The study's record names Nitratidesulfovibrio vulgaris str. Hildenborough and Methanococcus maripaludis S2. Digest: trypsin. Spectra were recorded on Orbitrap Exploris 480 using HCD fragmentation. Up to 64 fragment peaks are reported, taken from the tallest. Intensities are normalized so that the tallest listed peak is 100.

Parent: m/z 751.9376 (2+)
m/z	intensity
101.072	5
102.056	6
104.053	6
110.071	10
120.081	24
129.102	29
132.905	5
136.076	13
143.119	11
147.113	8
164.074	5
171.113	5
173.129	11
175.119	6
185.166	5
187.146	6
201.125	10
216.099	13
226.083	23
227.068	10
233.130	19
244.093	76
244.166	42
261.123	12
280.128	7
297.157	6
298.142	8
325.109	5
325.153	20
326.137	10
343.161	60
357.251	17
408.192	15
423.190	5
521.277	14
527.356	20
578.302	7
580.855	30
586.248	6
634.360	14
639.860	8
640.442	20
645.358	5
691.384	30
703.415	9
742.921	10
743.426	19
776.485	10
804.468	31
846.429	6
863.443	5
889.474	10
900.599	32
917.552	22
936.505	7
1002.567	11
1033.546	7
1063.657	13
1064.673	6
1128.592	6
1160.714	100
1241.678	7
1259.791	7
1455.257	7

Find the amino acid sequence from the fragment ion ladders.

The precursor's neutral mass is 1501.861 Da, given m/z 751.9376 and charge 2+.

y series, read from the C-terminus, starting from water plus a proton (19.018):
y1 147.113: +128.095 = K
y2 244.166: +97.053 = P
y3 357.251: +113.085 = L/I
y5 527.356: +170.105 = a gap that may be A + V, or G + L/I (this step gives no order)
y6 640.442: +113.086 = L/I
y8 900.599: +260.157 = a gap that may be F + L/I (this step gives no order)
y9 1063.657: +163.058 = Y
y10 1160.714: +97.057 = P
y11 1259.791: +99.077 = V
Subtract the last y ion from the whole peptide (MH+): 243.08 = a gap that may be D + Q, or E + N (this step gives no order)

The b series is read from the N-terminus and starts from a proton (1.007):
b2 244.093: +243.086 = a gap that may be D + Q, or E + N, or G + W (this step gives no order)
b3 343.161: +99.068 = V
b? 863.443: +520.282 = an unread stretch
b? 1033.546: +170.103 = a gap that may be A + V, or G + L/I (this step gives no order)

Given the precursor mass, the b ion at 1033.546 and the y ion at 527.356 break bonds that are 57.03 apart: G
Given the precursor mass, the b ion at 1033.546 and the y ion at 357.251 break bonds that are 113.08 apart: L/I

Together the steps give [243.086 Da]VPY[260.157 Da]LGLLPK, with each open stretch written as its mass. L = Leu or Ile.

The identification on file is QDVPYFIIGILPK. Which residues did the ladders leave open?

- QD: calculated 243.086, observed 243.086
- FI: calculated 260.152, observed 260.157
Total: 1501.854 Da calculated, 1501.861 Da from the precursor.

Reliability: 0.99
Fragment annotation:
| m/z | ion |
|---|---|
| 1160.71 | y10 |
| 244.09 | b2 |
| 343.16 | b3 |
| 244.17 | y2 |
| 900.60 | y8 |
| 580.86 | y10²⁺ |
| 691.38 | internal PYFIIG |
| 129.10 | y1-H2O |
| 120.08 | F immonium |
| 226.08 | b2-H2O |
| 527.36 | y5 |
| 325.15 | b3-H2O |
| 640.44 | y6 |
| 233.13 | internal PY-CO |
| 743.43 | parent-NH3²⁺ |
| 357.25 | y3 |
| 408.19 | internal PYF |
| 634.36 | internal PYFII |
| 521.28 | internal PYFI |
| 1063.66 | y9 |
| 136.08 | Y immonium |
| 216.10 | a2 |
| 261.12 | internal PY |
| 143.12 | internal IG-CO |
| 227.07 | b2-NH3 |
| 326.14 | b3-NH3 |
| 742.92 | parent-H2O²⁺ |
| 147.11 | y1 |
| 1033.55 | b9 |
| 1259.79 | y11 |
| 586.25 | b5-NH3 |
| 863.44 | b7 |
| 101.07 | a1 |
| 423.19 | b4-NH3 |
| 171.11 | internal IG |